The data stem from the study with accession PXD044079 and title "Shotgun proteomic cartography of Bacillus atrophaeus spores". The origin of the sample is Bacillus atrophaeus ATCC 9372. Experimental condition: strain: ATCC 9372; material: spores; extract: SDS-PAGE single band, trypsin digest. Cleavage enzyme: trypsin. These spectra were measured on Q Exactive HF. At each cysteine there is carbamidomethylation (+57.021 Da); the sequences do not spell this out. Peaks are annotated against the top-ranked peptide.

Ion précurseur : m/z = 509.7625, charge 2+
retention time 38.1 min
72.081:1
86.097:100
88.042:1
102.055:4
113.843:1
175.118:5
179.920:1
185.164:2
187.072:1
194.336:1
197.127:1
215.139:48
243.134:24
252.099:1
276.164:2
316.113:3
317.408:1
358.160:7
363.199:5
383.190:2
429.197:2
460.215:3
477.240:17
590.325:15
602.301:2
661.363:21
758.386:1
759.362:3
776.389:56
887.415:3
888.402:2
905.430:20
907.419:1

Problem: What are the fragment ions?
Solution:
mz,ion
175.12,y1
276.16,y2
363.20,y3
477.24,y4
590.33,y5
661.36,y6
776.39,y7
905.43,y8
243.13,b2
358.16,b3
429.20,b4
460.22,y4-NH3
759.36,y7-NH3
887.42,y8-H2O
888.40,y8-NH3
215.14,a2
187.07,internal DA
316.11,internal EDA
86.10,Imm-L/I
102.06,Imm-E

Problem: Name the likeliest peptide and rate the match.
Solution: IEDALNSTR
Probability correct: 0.99

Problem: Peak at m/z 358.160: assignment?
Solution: m/z 358.160 is due to b3, that is, the first 3 residues (IED), charge 1+.

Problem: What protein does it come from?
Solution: Chaperonin GroEL (groEL, A0ABM5LTA9), residues 394 to 402.

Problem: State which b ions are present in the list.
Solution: b2, b3 and b4.

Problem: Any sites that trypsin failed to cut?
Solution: Zero missed sites.